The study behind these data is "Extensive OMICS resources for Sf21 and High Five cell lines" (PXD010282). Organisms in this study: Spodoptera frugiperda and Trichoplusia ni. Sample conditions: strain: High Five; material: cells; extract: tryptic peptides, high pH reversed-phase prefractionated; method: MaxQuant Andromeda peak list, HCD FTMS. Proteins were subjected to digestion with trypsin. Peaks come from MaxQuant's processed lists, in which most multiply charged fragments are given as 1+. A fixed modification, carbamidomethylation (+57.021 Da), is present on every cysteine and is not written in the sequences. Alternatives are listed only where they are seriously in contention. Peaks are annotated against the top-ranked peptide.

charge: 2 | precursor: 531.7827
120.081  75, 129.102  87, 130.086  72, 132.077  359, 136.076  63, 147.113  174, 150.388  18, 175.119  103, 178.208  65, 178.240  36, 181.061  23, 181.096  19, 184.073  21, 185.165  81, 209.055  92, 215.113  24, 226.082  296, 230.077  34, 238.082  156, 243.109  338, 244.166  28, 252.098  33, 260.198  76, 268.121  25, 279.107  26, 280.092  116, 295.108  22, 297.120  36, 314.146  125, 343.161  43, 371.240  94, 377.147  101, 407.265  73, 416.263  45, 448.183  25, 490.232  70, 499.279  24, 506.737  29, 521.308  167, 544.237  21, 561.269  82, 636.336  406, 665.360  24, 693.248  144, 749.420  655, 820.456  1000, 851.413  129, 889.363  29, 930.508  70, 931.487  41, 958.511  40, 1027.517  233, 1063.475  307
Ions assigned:
m/z 147.113: y1 +K
m/z 260.198: y2 +L
m/z 407.265: y3 +F
m/z 521.308: y4 +N
m/z 636.336: y5 +D
m/z 749.420: y6 +I
m/z 820.456: y7 +A
m/z 243.109: b2 +NQ
m/z 314.146: b3 +A
m/z 129.102: y1-H2O
m/z 130.086: y1-NH3
m/z 930.508: y8-H2O
m/z 931.487: y8-NH3
m/z 226.082: b2-NH3
m/z 297.120: b3-NH3
m/z 215.113: a2
m/z 230.077: int DN
m/z 343.161: int IDN
m/z 377.147: int DNF
m/z 490.232: int IDNF
m/z 120.081: Imm-F
Best hit: NQAIDNFLK, probability 99%
Modified residues: none
Molecular formula: C47H75N13O15
Calculated mass: 1061.5506 Da
Precursor mass error: +0.3 ppm
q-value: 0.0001
From protein: Leukotriene A-4 hydrolase isoform X1 (LOC113504874, A0A7E5WQX7)
Location: 620-628
Species: Trichoplusia ni
Measured neutral mass: 1061.551 Da
Order taken from the database: N1-Q2